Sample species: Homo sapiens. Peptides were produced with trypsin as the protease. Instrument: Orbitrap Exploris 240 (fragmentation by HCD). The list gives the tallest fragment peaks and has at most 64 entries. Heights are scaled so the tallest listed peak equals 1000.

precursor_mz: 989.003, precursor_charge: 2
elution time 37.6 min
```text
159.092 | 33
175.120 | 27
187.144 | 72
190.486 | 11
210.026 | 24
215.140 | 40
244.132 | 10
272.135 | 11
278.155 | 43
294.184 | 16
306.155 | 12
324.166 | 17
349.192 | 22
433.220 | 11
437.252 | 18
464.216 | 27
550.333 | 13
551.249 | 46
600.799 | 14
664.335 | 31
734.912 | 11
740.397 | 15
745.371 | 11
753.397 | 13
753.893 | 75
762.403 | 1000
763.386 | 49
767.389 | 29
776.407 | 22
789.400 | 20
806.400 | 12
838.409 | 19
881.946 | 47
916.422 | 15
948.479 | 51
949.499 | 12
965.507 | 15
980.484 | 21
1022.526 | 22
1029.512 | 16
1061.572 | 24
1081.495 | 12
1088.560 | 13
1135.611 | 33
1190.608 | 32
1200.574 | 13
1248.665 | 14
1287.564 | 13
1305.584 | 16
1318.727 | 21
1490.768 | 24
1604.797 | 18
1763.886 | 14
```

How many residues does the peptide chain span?
Peptide length = 19 residues.

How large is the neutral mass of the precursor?
M = (m/z − 1.00728) × 2 = 1975.991 Da.

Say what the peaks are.
278.155 = y2 +MK, 349.192 = y3 +A, 464.216 = y4 +D, 551.249 = y5 +S, 664.335 = y6 +I, 948.479 = y9 +GNI, 1061.572 = y10 +I, 1190.608 = y11 +E, 1318.727 = y12 +K, 1490.768 = y14 +GD, 1604.797 = y15 +N, 838.409 = y16++ +A, 881.946 = y17++ +S, 215.140 = b2 +TI, 916.422 = b9, 1029.512 = b10 +I, 1200.574 = b12 +GN, 600.799 = b12++, 806.400 = b16-NH3++, 187.144 = a2, 980.484 = p-NH3++

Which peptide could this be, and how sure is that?
TISANGDKEIGNIISDAMK
Confidence: 0.99
Not ruled out: n/a